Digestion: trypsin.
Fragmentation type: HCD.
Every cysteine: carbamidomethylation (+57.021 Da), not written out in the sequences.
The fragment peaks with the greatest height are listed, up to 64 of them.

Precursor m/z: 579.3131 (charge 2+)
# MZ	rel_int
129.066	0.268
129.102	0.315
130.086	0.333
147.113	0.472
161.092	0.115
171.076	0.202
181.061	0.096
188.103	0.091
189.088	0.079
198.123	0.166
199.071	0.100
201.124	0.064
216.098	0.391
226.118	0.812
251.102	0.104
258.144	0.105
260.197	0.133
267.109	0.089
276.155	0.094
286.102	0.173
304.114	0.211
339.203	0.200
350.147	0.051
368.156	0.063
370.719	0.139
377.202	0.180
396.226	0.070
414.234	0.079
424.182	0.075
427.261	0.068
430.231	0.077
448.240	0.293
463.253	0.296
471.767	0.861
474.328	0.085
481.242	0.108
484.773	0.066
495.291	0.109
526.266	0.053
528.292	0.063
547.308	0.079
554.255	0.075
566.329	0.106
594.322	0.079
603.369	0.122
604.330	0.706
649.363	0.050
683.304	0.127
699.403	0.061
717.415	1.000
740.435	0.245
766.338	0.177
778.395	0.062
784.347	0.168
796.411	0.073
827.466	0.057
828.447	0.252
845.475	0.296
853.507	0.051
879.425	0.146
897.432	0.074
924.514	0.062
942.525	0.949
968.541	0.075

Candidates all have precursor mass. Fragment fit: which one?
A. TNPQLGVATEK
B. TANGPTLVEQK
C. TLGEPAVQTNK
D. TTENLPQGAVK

Which one? A, TNPQLGVATEK.

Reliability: almost certain, 99%
Fragment ions:
129.102,y1-H2O
130.086,y1-NH3
147.113,y1
188.103,a2
198.123,PQ-CO internal
199.071,b2-NH3
216.098,b2
226.118,PQ internal
258.144,y2-H2O
276.155,y2
339.203,PQL internal
377.202,y3
396.226,PQLG internal
414.234,y8-H2O^2
424.182,b4-NH3
430.231,y4-H2O
448.240,y4
463.253,y9-NH3^2
471.767,y9^2
495.291,PQLGV internal
547.308,y5
566.329,PQLGVA internal
604.330,y6
699.403,y7-H2O
717.415,y7
827.466,y8-H2O
828.447,y8-NH3
845.475,y8
924.514,y9-H2O
942.525,y9